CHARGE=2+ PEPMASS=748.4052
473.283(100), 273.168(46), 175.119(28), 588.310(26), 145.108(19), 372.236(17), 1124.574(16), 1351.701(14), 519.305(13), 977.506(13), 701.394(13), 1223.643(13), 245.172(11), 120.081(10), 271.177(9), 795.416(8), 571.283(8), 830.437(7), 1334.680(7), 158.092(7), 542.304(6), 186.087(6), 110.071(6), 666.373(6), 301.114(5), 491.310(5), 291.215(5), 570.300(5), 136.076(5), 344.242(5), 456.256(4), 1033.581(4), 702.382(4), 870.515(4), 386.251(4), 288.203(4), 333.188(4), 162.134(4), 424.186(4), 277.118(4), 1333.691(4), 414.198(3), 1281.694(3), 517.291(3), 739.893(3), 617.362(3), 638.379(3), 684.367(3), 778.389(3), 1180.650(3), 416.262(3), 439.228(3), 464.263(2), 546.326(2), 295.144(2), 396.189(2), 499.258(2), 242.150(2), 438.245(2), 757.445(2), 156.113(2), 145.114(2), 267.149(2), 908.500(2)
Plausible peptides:
1. (+144.10)-QVFFELN(+0.98)GQLR - 0.99
Calculated mass: 1494.7953 Da
Error: +0.4 ppm
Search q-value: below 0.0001
Labelled peaks: y1 at 175.119 | y2 at 288.203 | y3 at 416.262 | y4 at 473.283 | y5 at 588.310 | y6 at 701.394 | y7 at 830.437 | y8 at 977.506 | y9 at 1124.574 | y10 at 1223.643 | b1 at 273.168 | b2 at 372.236 | b3 at 519.305 | b4 at 666.373 | b5 at 795.416 | b6 at 908.500 | y1-NH3 at 158.092 | y2-NH3 at 271.177 | y4-NH3 at 456.256 | y5-NH3 at 571.283 | y6-NH3 at 684.367 | b5-NH3 at 778.389 | a1 at 245.172 | a2 at 344.242 | a3 at 491.310 | a4 at 638.379 | p-NH3++ at 739.893 | internal GQ at 186.087 | internal QL at 242.150 | internal FF-CO at 267.149 | internal FE at 277.118 | internal FF at 295.144 | internal N(+0.98)GQ at 301.114 | internal LN(+0.98)GQ at 414.198 | internal FFE at 424.186 | imm. F at 120.081 | cleaved tag at 145.108

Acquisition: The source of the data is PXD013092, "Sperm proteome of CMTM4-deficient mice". The material is from Mus musculus. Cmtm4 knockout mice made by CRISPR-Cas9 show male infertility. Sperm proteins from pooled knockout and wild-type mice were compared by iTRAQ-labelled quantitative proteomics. Conditions of this sample: material: sperm; itraq mix: Cmtm4 knockout and wild type. The protein sample was treated with trypsin for digestion. The instrument in this experiment was Q Exactive.